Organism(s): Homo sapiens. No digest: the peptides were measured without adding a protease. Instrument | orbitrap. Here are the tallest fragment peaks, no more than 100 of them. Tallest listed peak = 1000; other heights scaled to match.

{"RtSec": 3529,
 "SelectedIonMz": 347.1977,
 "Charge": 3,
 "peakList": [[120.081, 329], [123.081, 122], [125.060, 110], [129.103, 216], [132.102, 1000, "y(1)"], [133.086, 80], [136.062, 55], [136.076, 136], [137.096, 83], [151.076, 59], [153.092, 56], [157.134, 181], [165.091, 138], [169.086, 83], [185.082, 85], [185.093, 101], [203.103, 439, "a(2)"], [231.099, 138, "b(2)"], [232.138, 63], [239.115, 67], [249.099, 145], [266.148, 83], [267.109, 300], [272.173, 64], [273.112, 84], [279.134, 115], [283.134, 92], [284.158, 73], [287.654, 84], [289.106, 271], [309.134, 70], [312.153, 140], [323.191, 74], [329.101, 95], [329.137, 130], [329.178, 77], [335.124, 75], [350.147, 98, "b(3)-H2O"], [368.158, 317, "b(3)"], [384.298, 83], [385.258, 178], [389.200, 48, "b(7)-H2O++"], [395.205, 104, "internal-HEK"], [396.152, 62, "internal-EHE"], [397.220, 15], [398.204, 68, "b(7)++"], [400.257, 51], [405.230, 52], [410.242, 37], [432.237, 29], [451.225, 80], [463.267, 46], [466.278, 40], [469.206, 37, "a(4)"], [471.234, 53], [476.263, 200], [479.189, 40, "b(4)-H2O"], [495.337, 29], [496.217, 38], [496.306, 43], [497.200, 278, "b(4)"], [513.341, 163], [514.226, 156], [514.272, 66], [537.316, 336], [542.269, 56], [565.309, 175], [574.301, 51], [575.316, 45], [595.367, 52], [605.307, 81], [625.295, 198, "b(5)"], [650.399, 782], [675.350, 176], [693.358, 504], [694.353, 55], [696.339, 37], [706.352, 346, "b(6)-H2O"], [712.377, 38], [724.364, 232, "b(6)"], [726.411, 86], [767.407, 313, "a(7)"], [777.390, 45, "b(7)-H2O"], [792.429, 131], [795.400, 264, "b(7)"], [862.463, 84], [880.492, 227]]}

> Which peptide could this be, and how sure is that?
TEHEKVAIL 0.99

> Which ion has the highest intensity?
m/z 132.102 is identified as y(1), representing the last residue (L), charge 1+.

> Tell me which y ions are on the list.
y1.

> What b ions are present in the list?
b2, b3, b4, b5, b6 and b7.

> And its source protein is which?
Coiled-coil domain-containing protein 97 (CCDC97, Q96F63), residues 88 to 96.